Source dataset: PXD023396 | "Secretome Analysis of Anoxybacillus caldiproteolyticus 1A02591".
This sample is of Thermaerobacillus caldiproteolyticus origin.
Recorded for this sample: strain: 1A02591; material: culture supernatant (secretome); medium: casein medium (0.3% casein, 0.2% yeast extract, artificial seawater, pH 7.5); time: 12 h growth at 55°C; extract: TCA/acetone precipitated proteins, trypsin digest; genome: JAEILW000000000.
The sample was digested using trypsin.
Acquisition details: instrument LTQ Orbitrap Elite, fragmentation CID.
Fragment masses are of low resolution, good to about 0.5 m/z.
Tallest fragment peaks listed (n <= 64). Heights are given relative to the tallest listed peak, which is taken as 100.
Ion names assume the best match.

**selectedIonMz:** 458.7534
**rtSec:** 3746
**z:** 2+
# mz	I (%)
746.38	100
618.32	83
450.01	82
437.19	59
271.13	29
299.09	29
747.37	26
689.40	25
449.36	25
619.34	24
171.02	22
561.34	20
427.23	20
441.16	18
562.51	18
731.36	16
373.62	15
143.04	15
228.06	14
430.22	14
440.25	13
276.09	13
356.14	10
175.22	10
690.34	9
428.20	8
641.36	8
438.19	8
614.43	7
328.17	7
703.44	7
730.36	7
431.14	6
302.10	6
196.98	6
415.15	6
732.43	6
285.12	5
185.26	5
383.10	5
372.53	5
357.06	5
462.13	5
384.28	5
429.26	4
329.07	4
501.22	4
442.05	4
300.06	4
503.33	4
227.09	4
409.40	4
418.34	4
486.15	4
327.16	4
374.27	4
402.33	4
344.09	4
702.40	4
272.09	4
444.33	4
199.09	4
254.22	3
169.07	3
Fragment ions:
175.22: y1 +R
276.09: y2 +T
462.13: y3 +W
561.34: y4 +V
618.32: y5 +G
689.40: y6 +A
746.38: y7 +G
373.62: y7++
430.22: y8++ +L
171.02: b2 +GL
228.06: b3 +G
299.09: b4 +A
356.14: b5 +G
641.36: b7 +VW
437.19: b6-H2O
143.04: a2
271.13: a4
328.17: a5
427.23: a6
450.01: p-H2O++
438.19: b6-H2O 13C
619.34: y5 13C
690.34: y6 13C
747.37: y7 13C
Best match: GLGAGVWTR [99%]
Modified residues: none | Elemental formula: C41H65N13O11 | Calculated mass: 915.4926 Da | Precursor mass error: -0.4 ppm | Explained intensity: 71% | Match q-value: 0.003 | Measured neutral mass: 915.492 Da